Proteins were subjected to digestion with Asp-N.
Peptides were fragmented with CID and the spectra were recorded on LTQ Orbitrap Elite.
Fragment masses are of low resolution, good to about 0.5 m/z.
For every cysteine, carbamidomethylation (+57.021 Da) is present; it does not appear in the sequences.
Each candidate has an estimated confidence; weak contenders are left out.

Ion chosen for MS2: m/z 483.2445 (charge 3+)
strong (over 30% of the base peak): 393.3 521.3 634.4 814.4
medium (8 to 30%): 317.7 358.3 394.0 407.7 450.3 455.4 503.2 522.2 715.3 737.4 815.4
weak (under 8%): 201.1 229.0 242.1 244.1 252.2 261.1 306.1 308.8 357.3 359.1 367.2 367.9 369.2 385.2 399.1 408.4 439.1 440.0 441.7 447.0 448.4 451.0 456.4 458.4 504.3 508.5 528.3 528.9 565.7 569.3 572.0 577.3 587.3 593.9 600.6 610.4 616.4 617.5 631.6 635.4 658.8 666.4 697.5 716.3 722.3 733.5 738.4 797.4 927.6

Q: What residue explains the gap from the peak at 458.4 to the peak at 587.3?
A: For a gap of 128.9, the match is glutamate (E), with residue mass 129.0.

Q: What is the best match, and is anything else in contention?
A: DDKVEQVLQSMR
How sure: secure

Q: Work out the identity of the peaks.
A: 306.1 y2, 317.7 y5^2+, 358.3 b6^2+ or y6-18^2+, 393.3 y3, 407.7 b7^2+, 455.4 b8-18^2+, 458.4 b4, 503.2 y4-18, 521.3 y4, 522.2 y4 isotope, 528.3 b9^2+, 587.3 b5, 634.4 y5, 635.4 y5 isotope, 715.3 b6, 716.3 b6 isotope, 733.5 y6, 814.4 b7, 815.4 b7 isotope, 927.6 b8